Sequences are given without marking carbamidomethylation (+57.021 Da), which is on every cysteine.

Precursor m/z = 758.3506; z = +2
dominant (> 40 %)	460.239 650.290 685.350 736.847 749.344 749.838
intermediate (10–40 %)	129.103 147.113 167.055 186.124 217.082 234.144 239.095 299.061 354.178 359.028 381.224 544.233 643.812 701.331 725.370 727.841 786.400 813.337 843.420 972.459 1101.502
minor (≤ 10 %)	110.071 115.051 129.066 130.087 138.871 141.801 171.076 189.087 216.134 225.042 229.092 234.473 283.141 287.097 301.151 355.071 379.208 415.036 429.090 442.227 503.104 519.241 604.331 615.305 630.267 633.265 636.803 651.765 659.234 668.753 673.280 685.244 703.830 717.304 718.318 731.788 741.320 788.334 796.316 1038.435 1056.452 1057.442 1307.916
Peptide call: [+43.0058]-ADGKEEGTPQPESK
Probability: 99%
PTMs: carbamylation on the N-terminus
Chemical formula: C61H98N18O27
Calculated monoisotopic mass: 1514.6849 Da
Species: Homo sapiens
Precursor neutral mass: 1514.687 Da
Order taken from the database: P9-Q10, P11-E12
Fragment annotation: b1 115.05, y1-H2O 129.10, y1-NH3 130.09, y1 147.11, int. GK 186.12, int. ES-CO 189.09, y2-H2O 216.13, int. ES 217.08, y2 234.14, b3 287.10, int. DGK 301.15, y4-H2O 442.23, y4 460.24, b5 544.23, y11 2+ 615.31, b12-NH3 2+ 633.27, y12 2+ 643.81, b6 673.28, y6 685.35, y13 2+ 701.33, precursor-H2O 2+ 749.34, precursor-NH3 2+ 749.84, y7 786.40, b8-H2O 813.34, y8 843.42, y9 972.46, b10-H2O 1038.44, b10 1056.45, y10 1101.50

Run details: This one is from Homo sapiens. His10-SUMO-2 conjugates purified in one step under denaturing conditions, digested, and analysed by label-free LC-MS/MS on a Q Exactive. The sample: strain: U2OS; treatment: hydroxyurea; time: 2 h; extract: His10-SUMO-2 conjugate purification (denaturing). For digestion, trypsin was used. The method of fragmentation was HCD.